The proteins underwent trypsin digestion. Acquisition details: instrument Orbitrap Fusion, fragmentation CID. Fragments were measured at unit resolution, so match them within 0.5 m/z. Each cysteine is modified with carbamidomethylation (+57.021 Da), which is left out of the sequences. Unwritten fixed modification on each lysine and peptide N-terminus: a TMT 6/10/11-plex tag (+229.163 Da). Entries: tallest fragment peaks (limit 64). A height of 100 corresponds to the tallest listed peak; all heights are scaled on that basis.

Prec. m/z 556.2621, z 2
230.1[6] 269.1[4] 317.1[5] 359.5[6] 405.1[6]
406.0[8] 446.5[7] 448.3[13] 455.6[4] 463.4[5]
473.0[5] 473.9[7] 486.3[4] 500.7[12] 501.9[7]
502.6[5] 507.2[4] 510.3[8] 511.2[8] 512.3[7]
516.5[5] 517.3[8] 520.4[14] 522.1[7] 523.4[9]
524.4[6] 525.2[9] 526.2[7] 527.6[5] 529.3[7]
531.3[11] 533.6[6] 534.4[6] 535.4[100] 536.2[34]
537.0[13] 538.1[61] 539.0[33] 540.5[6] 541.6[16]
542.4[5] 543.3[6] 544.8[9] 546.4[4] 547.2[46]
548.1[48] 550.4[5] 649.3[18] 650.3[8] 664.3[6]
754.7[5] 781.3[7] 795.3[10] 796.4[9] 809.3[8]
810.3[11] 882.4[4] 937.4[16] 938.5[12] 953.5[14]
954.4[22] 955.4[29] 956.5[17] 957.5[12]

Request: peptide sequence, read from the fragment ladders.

A precursor at m/z 556.2621 with charge 2+ means a neutral mass of 1110.510 Da.

Beginning at water plus a proton (19.018), read the y ions from the C-terminus:
y 463.4: +444.4 = a mass that would fit K(+229.16) + S
y 664.3: +200.9 = a mass that would fit N + S
y 795.3: +131.0 = M
Taking the last y ion from MH+ leaves 316.2 = S with the terminal +229.16

The b ladder begins at 1.007 (a proton) and is read from the N-terminus:
b1 317.1: +316.1 = S with the terminal +229.16
b2 448.3: +131.2 = M
b3 535.4: +87.1 = S
b4 649.3: +113.9 = N
b5 809.3: +160.0 = C(+57.02)
b6 937.4: +128.1 = Q
Taking water and the last b ion from MH+ leaves 156.1 = R

SMSNCQR matches; calculated mass 1110.511 Da.

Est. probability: 98%
Peaks accounted for:
- b1, 317.1
- b2, 448.3
- y3, 463.4
- a3, 507.2
- b3-H2O, 517.3
- b3, 535.4
- parent-H2O^2, 547.2
- b4, 649.3
- b4 isotope, 650.3
- y5, 664.3
- a5, 781.3
- y6, 795.3
- b5, 809.3
- b6, 937.4
- b6 isotope, 938.5